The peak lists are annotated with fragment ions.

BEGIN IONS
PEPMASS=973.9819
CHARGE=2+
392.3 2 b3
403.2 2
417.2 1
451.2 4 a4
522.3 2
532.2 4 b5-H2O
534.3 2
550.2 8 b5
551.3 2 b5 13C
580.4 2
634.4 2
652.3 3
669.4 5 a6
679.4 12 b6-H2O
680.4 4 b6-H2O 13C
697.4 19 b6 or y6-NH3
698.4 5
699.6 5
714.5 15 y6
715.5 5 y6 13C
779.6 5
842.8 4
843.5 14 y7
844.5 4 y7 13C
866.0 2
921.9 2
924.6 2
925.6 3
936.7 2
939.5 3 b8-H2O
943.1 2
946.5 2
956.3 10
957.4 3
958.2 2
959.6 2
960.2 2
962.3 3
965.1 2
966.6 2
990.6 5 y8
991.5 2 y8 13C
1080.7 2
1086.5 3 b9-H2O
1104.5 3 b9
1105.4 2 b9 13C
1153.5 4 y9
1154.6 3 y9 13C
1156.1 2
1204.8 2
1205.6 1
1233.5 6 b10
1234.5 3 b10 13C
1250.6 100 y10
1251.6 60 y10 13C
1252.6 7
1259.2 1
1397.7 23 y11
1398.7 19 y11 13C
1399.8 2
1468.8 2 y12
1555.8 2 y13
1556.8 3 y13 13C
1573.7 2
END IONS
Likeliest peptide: YVESAFPYFEPLESLR
P(correct): 99%
Also possible: none found
Modifications: none
Formula: C93H131N19O27
Calculated monoisotopic mass: 1945.9462 Da
Intensity explained: 79%
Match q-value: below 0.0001
Neutral mass: 1945.949 Da
Residues the ladder does not order: Y1-E3, P11-R16

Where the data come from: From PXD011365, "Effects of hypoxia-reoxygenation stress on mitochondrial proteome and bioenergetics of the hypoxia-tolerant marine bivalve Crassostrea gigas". This sample is of Magallana gigas origin. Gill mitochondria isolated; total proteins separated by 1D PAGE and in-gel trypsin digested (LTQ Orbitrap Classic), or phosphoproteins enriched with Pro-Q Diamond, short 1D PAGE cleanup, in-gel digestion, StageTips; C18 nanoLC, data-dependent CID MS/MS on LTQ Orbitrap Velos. The digest was prepared with trypsin. Low-resolution MS/MS; allow 0.5 m/z on fragment masses.